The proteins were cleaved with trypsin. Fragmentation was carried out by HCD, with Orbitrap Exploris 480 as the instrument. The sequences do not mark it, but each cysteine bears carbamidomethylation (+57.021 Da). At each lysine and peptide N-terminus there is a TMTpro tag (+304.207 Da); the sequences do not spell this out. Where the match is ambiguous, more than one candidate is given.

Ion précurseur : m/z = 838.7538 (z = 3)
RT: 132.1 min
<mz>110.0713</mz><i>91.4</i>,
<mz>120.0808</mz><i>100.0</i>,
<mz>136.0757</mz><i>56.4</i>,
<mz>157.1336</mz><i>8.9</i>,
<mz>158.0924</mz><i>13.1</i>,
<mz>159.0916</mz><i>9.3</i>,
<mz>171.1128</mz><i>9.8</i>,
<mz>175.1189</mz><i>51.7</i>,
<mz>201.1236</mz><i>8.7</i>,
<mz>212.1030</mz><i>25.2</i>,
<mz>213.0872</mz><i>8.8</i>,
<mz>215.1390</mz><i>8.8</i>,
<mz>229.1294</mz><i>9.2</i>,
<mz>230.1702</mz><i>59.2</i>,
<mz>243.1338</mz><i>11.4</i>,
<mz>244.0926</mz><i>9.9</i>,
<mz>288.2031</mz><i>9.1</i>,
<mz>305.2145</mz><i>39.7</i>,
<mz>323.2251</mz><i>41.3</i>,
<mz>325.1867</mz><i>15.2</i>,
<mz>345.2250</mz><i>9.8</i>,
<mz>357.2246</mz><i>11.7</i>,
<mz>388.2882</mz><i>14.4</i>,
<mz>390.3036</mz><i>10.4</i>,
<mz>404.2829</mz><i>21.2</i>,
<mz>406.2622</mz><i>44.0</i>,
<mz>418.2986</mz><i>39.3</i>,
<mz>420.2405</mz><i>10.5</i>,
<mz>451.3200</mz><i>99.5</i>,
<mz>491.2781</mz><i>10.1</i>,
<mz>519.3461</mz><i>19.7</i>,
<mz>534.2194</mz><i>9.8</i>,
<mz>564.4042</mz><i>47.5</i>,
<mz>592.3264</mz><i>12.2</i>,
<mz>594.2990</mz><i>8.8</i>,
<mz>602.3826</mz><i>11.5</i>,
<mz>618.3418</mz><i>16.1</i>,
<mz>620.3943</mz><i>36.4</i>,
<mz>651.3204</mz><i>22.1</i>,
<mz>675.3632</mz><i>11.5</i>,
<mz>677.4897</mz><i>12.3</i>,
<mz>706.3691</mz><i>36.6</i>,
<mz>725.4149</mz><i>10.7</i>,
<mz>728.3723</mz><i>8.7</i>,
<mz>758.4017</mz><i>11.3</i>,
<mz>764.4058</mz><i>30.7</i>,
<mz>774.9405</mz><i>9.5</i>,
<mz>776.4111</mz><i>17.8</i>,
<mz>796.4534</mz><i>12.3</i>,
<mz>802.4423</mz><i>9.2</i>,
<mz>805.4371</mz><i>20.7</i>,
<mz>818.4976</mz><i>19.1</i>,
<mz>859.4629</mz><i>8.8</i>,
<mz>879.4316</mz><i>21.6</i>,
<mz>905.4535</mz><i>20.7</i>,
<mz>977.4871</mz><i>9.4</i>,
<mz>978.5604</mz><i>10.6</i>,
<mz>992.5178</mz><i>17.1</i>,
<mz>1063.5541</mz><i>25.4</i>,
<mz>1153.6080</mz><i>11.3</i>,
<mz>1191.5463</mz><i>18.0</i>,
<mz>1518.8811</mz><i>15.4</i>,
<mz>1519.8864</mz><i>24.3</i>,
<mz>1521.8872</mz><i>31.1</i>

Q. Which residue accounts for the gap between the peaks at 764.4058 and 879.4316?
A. That is a gap of 115.0258, so it matches aspartate (D) (residue mass 115.0269).

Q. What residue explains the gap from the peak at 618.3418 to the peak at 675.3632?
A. The match is glycine (G): gap 57.0214, residue mass 57.0215.

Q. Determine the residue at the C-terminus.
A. Arginine, symbol R.

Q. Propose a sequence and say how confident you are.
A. TPDGTENGDFLALDLGGTNFR, probability 99%

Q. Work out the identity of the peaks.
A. y1 175.1189, y5 594.2990, y6 651.3204, y7 764.4058, y8 879.4316, y9 992.5178, y10 1063.5541, b1 406.2622, b3 618.3418, b4 675.3632, b5 776.4111, b6 905.4535, b9 1191.5463, y1-NH3 158.0924, b5-H2O 758.4017, F immonium 120.0808, tag ion 305.2145